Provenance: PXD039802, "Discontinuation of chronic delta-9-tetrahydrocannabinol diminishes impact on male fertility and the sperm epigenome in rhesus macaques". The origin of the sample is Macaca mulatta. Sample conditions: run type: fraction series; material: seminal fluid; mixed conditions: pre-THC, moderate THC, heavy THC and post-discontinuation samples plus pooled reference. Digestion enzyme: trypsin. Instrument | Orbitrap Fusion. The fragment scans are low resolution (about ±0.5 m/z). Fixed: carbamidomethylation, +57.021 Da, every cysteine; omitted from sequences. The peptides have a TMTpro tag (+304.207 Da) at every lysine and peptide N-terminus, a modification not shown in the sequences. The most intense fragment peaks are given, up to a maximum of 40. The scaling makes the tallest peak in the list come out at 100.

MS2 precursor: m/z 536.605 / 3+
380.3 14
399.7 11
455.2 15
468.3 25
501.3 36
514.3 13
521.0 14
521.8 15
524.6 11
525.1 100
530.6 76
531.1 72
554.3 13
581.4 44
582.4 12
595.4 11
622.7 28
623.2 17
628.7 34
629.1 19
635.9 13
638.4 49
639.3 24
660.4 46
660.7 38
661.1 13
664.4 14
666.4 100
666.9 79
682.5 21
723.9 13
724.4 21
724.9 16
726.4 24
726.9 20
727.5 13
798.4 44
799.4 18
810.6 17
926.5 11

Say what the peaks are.
y3 +YYR 501.3, y4 +H 638.4, y5 +C 798.4, y5++ 399.7, y6 +Q 926.5, y7++ +T 514.3, b1 +Y 468.3, b2 +L 581.4, b3 +T 682.5, b4 +Q 810.6, b6++ +CH 554.3, b7++ +Y 635.9, b3-H2O 664.4, precursor-H2O+++ 530.6, b2 isotope 582.4, y4 isotope 639.3, y5 isotope 799.4

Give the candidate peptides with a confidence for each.
YLTQCHYYR, probability 0.99